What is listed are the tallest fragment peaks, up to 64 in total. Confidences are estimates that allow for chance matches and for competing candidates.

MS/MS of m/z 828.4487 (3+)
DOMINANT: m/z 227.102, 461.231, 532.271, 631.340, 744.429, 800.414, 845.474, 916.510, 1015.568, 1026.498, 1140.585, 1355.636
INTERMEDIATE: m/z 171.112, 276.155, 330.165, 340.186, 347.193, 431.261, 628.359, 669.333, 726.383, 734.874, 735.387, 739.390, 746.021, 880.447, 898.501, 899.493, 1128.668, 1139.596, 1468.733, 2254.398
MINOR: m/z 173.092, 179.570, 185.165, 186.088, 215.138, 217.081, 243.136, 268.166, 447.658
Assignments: 171.112 -> internal-GL, 173.092 -> internal-AT, 186.088 -> internal-AN, 215.138 -> internal-TI, 217.081 -> internal-SE, 227.102 -> internal-PE, 276.155 -> y2, 330.165 -> y3-NH3, 340.186 -> internal-PEI, 347.193 -> y3, 461.231 -> y4, 532.271 -> y5, 628.359 -> b6, 631.340 -> y6, 669.333 -> b13-H2O(2+), 734.874 -> b14(2+), 744.429 -> y7, 800.414 -> b8, 845.474 -> y8, 880.447 -> b9-NH3, 898.501 -> y9-H2O, 899.493 -> y9-NH3, 916.510 -> y9, 1015.568 -> y10, 1026.498 -> b10, 1128.668 -> y11, 1139.596 -> b11, 1468.733 -> b14
Call: SKLEGLGDPEISELVATIVANAEK [99%]
Modifications: none | Elemental formula: C108H183N27O39 | Mass error: +3.1 ppm | Intensity explained: 83% | Bond coverage: 14 of 23 | Source protein: C3H1-type domain-containing protein (SMACR_07830, A0A8S8ZLN4) | Residues the ladder does not order: S1-L6, G7-D8, P9-E10, S12-E13, E23-K24

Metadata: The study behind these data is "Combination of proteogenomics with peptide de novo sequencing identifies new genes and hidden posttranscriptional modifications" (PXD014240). Species sampled: Sordaria macrospora. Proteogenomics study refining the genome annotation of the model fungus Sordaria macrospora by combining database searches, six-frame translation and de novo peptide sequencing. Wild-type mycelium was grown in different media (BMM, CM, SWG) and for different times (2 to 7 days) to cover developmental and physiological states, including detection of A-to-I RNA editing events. Conditions of this sample: strain: R19027 (wild type); genotype: wild type; genome: PRJNA391581; material: mycelium; time: 7 days; medium: BMM liquid medium; method: trypsin digestion, pH 8. Proteins were digested with trypsin.